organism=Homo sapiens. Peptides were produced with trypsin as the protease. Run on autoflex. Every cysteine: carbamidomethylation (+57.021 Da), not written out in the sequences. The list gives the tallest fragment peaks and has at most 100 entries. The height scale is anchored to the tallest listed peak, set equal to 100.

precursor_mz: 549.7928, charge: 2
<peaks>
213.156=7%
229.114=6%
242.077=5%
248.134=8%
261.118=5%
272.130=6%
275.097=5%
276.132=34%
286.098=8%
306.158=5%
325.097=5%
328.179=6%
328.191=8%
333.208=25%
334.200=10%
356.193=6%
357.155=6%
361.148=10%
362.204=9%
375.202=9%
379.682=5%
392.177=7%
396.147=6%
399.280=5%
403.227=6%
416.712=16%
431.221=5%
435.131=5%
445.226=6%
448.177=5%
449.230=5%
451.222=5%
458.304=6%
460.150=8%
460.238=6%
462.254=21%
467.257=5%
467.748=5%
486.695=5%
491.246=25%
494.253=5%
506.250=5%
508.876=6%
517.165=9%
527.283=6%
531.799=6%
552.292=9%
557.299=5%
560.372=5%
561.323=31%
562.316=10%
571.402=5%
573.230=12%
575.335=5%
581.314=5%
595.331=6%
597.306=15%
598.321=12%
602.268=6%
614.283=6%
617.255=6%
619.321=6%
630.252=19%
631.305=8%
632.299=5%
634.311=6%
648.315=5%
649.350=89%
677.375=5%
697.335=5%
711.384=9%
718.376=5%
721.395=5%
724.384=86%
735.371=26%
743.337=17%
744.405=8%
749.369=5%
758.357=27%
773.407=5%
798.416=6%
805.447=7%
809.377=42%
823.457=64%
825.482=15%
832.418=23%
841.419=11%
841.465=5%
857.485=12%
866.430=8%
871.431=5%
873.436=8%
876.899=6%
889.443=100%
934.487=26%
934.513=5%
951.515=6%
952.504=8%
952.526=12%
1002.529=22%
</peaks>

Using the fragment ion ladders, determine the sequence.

For the precursor at m/z 549.7928 in charge state 2+, the neutral mass is 1097.571 Da.

y fragments, read from the C-terminus, starting with one water and one proton (19.018):
y? 333.208: +314.190 = a gap (could be K + W, in either order)
y? 462.254: +129.046 = E
y? 561.323: +99.069 = V
y? 724.384: +163.061 = Y
y? 823.457: +99.073 = V
y? 951.515: +128.058 = Q
MH+ exceeds the last y ion by 147.06, corresponding to F

Stepping through the b ions from the N-terminus, beginning from a proton (1.007):
b2 276.132: +275.125 = a gap (could be F + Q, or K + M(+15.99), in either order)
b3 375.202: +99.070 = V

Sequence with mass gaps: FQVYVE{314.190}.

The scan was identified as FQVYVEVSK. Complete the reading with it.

314.190: VSK, 314.195 by calculation
Whole peptide: calculated 1097.576 Da, measured 1097.571.

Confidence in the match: near certain
Ions assigned: y(6) at 724.384 | y(7) at 823.457 | b(2) at 276.132 | y(5) at 561.323 | y(8)-NH3 at 934.487 | y(3) at 333.208 | internal-VYVE at 491.246 | y(4) at 462.254 | b(3) at 375.202 | internal-VYV at 362.204 | y(7)-H2O at 805.447 | internal-YVE at 392.177 | b(5)-H2O at 619.321 | y(7)-H2O++ at 403.227 | y(4)-NH3 at 445.226 | y(8) at 951.515 | y(8)-NH3++ at 467.748 | y(8)-H2O++ at 467.257